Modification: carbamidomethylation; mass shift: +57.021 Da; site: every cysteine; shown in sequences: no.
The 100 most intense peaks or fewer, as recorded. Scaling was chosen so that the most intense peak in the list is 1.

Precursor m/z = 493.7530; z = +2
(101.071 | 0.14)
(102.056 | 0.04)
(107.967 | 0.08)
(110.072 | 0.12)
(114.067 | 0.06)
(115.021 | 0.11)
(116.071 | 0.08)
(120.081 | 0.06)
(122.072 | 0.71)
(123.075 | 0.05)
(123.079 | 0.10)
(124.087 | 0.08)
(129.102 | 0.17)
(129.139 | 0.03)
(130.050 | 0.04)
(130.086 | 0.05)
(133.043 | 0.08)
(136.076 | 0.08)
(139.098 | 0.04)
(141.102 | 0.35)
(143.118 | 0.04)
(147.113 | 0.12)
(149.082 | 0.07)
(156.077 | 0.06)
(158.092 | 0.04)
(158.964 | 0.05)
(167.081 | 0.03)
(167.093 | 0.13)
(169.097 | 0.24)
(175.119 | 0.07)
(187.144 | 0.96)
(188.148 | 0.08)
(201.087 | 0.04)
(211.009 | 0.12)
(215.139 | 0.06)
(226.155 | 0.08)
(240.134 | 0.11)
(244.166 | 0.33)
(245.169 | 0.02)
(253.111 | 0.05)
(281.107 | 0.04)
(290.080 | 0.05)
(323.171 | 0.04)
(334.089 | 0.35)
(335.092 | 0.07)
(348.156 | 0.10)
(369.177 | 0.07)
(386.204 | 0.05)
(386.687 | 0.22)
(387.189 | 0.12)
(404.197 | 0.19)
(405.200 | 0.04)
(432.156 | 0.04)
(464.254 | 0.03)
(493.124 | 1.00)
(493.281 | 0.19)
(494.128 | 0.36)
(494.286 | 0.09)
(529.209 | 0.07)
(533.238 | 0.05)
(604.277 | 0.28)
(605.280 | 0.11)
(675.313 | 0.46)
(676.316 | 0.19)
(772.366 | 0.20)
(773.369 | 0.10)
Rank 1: TLPAAECPK [99%]
Molecular formula: C42H71N11O14S
Matched intensity: 51%
Cleavages seen: 7 of 8
Cleavage: one end was not made by the enzyme
Residues whose order the peaks leave open: T1-L2
Fragment ions: 102.056 [imm(E)], 129.102 [y1-H2O], 130.086 [y1-NH3], 133.043 [imm(C(cam))], 141.102 [internal PA-CO], 147.113 [y1], 169.097 [internal PA], 187.144 [a2], 188.148 [a2 isotope], 201.087 [internal AE], 215.139 [b2], 226.155 [y2-H2O], 240.134 [internal PAA], 244.166 [y2], 245.169 [y2 isotope], 290.080 [internal EC], 369.177 [internal PAAE], 386.687 [y7 2+], 387.189 [y7 2+ isotope], 404.197 [y3], 405.200 [y3 isotope], 432.156 [internal AAEC], 529.209 [internal PAAEC], 533.238 [y4], 604.277 [y5], 605.280 [y5 isotope], 675.313 [y6], 676.316 [y6 isotope], 772.366 [y7], 773.369 [y7 isotope]

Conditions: The material is from Rattus norvegicus. Recorded for this sample: method: nanoLC-MS/MS, data-dependent acquisition, label-free. Protein cleavage by trypsin.